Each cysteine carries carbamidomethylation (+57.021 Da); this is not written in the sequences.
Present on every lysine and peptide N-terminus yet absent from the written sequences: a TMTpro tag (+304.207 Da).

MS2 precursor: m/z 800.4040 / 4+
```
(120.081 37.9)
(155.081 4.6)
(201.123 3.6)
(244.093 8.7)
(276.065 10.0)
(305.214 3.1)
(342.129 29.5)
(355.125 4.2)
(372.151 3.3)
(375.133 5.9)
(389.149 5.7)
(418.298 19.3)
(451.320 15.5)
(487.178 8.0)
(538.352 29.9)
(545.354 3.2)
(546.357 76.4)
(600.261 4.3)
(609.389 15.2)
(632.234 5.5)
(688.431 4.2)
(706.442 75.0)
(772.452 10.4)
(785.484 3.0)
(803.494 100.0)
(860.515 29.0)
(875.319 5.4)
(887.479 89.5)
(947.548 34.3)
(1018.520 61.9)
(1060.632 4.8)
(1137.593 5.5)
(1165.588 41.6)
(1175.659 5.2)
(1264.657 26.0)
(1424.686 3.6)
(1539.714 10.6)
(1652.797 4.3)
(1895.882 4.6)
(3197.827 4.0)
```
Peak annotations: {"y5": 803.494, "b5": 887.479, "b2": 546.357, "y4": 706.442, "b6": 1018.520, "b7": 1165.588, "immonium F": 120.081, "y7": 947.548, "y2": 538.352, "int(PED)": 342.129, "y6": 860.515, "b8": 1264.657, "b1": 418.298, "y1": 451.320, "y3": 609.389, "b10": 1539.714, "b4": 772.452, "int(CD)": 276.065, "int(NE)": 244.093, "int(NEQD)": 487.178, "int(VCD)": 375.133, "int(CDI)": 389.149, "a7": 1137.593, "y9": 1175.659, "y8": 1060.632, "int(GP)": 155.081, "b13": 1895.882, "b11": 1652.797, "y4-H2O": 688.431, "b9": 1424.686, "int(IS)": 201.123, "int(NEQ)": 372.151, "tag ion": 305.214, "y5-H2O": 785.484}
Best candidate: IQPEDMFVCDINEQDISGPPASK (prob. 0.99)
Theoretical neutral mass: 3197.5870 Da
Precursor mass error: -0.0 ppm
Cleavages seen: 20 of 22
From protein: Methylthioribulose-1-phosphate dehydratase (Apip, D3ZUI1)
Position in protein: 67-89
Species: Rattus norvegicus
Observed mass: 3197.587 Da
Order taken from the database: P3-E4, N12-E13

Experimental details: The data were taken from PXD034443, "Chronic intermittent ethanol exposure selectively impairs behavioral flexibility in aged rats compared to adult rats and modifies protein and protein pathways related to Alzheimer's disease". Sample from Rattus norvegicus. The sample: material: hippocampus; time: young adult (8 weeks old at start); tmt mix: ethanol gavage and water gavage rats; fraction: 18. Digestion of the proteins employed trypsin. Source instrument: Q Exactive HF.